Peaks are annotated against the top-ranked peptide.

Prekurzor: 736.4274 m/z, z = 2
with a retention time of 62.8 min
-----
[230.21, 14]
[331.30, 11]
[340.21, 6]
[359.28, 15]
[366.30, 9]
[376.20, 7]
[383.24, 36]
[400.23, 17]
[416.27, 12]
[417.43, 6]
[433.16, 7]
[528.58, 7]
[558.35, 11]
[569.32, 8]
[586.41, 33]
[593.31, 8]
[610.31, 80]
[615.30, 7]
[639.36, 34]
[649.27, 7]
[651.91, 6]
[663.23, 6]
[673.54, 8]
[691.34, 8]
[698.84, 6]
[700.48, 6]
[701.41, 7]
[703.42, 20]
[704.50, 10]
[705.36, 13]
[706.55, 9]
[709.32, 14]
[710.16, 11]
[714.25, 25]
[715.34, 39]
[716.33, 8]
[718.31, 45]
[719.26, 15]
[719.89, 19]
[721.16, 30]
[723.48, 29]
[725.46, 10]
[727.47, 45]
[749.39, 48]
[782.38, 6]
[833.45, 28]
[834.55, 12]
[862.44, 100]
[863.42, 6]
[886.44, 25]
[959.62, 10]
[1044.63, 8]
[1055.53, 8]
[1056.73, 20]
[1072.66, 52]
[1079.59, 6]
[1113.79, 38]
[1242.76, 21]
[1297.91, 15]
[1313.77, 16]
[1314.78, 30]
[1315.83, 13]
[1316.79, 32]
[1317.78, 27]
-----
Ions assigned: 400.23 y3+; 610.31 y5+; 723.48 y6+; 886.44 y7+; 1056.73 y8+; 1113.79 y9+; 359.28 b1+; 416.27 b2+; 586.41 b3+; 749.39 b4+; 862.44 b5+; 959.62 b6+; 1072.66 b7+; 1297.91 b9+; 383.24 y3-NH3+; 593.31 y5-NH3+; 569.32 b3-NH3+; 1055.53 b7-NH3+; 331.30 a1+; 558.35 a3+; 1044.63 a7+; 727.47 parent-H2O++; 863.42 b5+ isotope
Candidate peptides:
* (tmt)-EGK(ac)YIPLPQR | 99%
PTMs: a TMT 6/10/11-plex tag on the N-terminus and acetylation on K3
Precursor mass error: +0.3 ppm
Share of listed intensity explained: 51%
Residues whose order the peaks leave open: P8-Q9

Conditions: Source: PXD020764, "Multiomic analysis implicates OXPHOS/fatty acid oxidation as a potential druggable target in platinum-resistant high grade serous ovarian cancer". In terms of species, the sample is from Homo sapiens. Sample conditions: material: cells; health: high grade serous ovarian cancer; extract: acetyl-lysine peptide enrichment (acetylome); multiplexed conditions: cell line pairs (platinum-sensitive and resistant), carboplatin 8 h, 24 h or vehicle, plus bridge channel. The protein sample was treated with trypsin for digestion. Spectra from Orbitrap Fusion, fragmentation method CID. MS2 resolution: low (0.5 m/z tolerance).